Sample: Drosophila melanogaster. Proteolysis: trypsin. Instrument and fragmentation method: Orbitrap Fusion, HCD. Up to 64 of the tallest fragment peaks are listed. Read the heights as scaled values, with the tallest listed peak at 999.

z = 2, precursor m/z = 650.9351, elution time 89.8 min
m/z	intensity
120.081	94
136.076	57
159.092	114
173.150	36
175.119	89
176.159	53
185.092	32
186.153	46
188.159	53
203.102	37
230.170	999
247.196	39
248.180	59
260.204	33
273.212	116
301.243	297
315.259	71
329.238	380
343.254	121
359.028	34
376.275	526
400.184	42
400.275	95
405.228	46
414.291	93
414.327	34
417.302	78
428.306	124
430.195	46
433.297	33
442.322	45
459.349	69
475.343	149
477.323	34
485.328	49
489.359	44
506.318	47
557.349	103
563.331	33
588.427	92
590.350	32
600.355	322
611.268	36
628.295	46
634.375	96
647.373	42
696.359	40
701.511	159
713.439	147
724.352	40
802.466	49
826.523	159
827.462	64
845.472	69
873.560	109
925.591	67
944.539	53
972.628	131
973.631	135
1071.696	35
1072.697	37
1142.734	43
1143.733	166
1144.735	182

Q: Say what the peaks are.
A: 376.275: y1 +K[+229.1629], 475.343: y2 +V, 588.427: y3 +L, 701.511: y4 +L, 873.560: y6 +GD, 972.628: y7 +V, 329.238: b1 +[+229.1629]-V, 428.306: b2 +V, 485.328: b3 +G, 600.355: b4 +D, 713.439: b5 +L, 826.523: b6 +L, 925.591: b7 +V, 301.243: a1, 230.170: cleaved tag, 973.631: y7 isotope

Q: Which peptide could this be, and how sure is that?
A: [+229.1629]-VVGDLLVK[+229.1629]
Estimated confidence: 99%

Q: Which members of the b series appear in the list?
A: b1, b2, b3, b4, b5, b6 and b7.